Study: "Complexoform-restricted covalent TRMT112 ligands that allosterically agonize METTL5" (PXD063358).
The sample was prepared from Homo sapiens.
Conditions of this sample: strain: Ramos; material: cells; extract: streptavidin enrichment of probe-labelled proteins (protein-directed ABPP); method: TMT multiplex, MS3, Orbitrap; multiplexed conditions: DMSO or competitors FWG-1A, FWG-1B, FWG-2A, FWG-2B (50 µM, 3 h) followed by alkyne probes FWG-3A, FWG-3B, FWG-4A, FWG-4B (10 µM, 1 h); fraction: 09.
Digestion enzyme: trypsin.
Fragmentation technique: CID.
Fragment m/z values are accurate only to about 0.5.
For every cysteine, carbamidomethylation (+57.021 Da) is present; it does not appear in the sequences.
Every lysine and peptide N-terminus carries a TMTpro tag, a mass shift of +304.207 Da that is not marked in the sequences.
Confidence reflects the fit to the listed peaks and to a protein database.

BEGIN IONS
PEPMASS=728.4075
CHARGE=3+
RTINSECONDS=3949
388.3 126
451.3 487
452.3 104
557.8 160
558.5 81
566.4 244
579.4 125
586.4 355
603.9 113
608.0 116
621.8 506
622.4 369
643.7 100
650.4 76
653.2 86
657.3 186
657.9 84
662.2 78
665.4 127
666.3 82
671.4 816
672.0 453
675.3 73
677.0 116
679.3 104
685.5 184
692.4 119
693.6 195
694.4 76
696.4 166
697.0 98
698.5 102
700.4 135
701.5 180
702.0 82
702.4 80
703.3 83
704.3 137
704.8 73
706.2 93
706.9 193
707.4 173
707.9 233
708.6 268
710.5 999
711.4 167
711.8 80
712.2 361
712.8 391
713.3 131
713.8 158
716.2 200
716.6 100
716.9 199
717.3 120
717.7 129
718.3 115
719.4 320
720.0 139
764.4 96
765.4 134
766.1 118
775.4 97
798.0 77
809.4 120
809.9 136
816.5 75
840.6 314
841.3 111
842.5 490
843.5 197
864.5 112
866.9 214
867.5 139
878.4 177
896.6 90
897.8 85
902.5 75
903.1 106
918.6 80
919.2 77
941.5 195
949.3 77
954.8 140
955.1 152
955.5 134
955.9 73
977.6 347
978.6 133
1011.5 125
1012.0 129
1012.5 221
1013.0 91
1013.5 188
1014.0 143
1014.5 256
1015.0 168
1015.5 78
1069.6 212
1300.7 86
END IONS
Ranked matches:
#1 CSLVNVHGAVLYDK, 0.99
Elemental formula: C85[13C]14H161N21[15N]4O27S | Monoisotopic mass: 2182.2066 Da | Precursor error: -2.7 ppm | Backbone bonds with an ion: 11 of 13 | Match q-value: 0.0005 | Protein match: Interferon-stimulated gene 20 kDa protein (ISG20, Q96AZ6) | Location: 28-41 | Organism: Homo sapiens | Order not fixed by the main ion series: C1-S2, L11-Y12
Fragment annotation: 451.3: y1; 452.3: y1 M+1; 557.8: b7^2; 566.4: y2; 586.4: b8^2; 603.9: y8^2; 621.8: b9^2; 665.4: b3; 671.4: b10^2; 710.5: y10^2; 764.4: b4; 809.4: b12^2; 816.5: y12^2; 842.5: y4; 843.5: y4 M+1; 866.9: b13^2; 878.4: b5; 941.5: y5; 977.6: b6; 978.6: b6 M+1; 1012.5: y6; 1069.6: y7